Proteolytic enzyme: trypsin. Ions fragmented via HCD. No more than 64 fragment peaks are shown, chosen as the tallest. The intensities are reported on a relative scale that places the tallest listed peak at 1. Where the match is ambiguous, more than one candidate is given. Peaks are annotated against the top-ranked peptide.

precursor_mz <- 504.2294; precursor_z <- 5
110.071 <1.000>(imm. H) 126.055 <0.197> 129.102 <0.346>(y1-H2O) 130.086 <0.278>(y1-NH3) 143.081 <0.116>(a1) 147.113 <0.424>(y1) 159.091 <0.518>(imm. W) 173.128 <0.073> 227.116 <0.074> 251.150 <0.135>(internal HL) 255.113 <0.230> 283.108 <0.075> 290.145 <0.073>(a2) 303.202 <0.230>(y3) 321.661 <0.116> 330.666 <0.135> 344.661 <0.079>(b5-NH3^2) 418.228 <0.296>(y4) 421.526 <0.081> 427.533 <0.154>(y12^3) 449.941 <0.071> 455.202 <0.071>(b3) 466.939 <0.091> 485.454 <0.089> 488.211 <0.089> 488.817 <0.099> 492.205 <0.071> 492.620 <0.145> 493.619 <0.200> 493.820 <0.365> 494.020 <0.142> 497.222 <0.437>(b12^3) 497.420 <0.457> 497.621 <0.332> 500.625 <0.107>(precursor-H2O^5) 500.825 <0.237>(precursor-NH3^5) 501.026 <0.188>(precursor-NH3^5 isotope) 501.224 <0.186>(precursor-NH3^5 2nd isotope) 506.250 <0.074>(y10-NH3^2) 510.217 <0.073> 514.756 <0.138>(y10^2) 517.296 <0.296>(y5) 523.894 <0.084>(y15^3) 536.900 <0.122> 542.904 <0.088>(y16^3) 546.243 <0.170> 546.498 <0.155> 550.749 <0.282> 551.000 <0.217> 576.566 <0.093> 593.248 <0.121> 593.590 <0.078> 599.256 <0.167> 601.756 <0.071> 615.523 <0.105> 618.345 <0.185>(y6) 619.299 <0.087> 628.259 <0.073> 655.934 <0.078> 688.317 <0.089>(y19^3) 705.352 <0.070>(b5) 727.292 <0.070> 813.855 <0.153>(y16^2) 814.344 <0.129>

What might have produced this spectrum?
1) (+42.01)-QFHLHWGSSDDHGSEHTVDGVK: secure, 99%

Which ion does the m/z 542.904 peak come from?
Assignment for m/z 542.904: y16^3, i.e. the last 16 residues (GSSDDHGSEHTVDGVK), charge 3+.

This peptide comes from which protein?
Carbonic anhydrase 3 (CA3, P07451), residues 92 to 113.